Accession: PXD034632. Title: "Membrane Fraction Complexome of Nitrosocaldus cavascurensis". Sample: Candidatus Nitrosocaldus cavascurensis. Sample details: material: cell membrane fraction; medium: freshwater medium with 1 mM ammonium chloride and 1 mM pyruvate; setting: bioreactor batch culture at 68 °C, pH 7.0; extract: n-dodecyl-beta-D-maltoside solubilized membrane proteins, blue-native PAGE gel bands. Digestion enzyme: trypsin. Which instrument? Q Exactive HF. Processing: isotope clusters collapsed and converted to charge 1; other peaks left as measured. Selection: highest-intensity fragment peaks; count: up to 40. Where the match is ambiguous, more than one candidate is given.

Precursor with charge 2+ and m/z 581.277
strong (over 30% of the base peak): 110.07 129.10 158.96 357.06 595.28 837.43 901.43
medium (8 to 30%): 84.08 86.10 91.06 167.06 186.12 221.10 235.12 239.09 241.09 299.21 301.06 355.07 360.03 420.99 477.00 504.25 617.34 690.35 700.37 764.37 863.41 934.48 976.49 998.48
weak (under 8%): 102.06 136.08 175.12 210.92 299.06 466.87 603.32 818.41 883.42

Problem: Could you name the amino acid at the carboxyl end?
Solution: That is arginine (R).

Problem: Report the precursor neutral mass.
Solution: From (m/z − 1.00728) × 2 we get 1160.539 Da.

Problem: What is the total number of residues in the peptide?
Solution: It contains 10 residues.

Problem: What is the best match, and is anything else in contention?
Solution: YPHM[Oxidation]LSGGQR, 99%

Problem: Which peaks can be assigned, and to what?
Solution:
y8 901.43
y8-CH4SO 837.43
imm(H) 110.07
y6 617.34
y7-CH4SO 700.37
y9 998.48
y7 764.37
y5 504.25
imm(L/I) 86.10
y9-CH4SO 934.48
y8-H2O 883.42
y1 175.12
imm(Y) 136.08